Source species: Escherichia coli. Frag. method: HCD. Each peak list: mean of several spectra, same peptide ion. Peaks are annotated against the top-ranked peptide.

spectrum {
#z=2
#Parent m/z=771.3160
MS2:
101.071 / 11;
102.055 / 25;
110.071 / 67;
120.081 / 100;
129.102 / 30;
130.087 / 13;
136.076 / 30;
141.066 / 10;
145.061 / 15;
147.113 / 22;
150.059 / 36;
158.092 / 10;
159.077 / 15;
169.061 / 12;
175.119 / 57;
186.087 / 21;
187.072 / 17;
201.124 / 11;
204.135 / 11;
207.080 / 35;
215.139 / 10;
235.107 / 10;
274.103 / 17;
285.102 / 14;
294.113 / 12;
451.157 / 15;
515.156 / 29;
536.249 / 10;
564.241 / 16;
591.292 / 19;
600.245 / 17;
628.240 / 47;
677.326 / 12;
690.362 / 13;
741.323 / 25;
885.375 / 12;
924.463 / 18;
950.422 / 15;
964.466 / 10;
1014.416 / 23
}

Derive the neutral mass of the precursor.
Using (m/z − 1.00728) × 2, the mass is 1540.617 Da.

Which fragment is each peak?
150.059	y1
207.080	y2
294.113	y3
285.102	b2
515.156	b4
628.240	b5
741.323	b6
885.375	b8
1014.416	b9
451.157	b4-CH4SO
564.241	b5-CH4SO
677.326	b6-CH4SO
950.422	b9-CH4SO
600.245	a5
145.061	int SG
159.077	int GE-CO
169.061	int GE-H2O
187.072	int GE
201.124	int IS
235.107	int FS
274.103	int SGE
102.055	Imm-E
110.071	Imm-H
120.081	Imm-F

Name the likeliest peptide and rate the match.
HM[+15.9949]DDIISGEFSSGM
How sure: confident, 99%
Not ruled out: -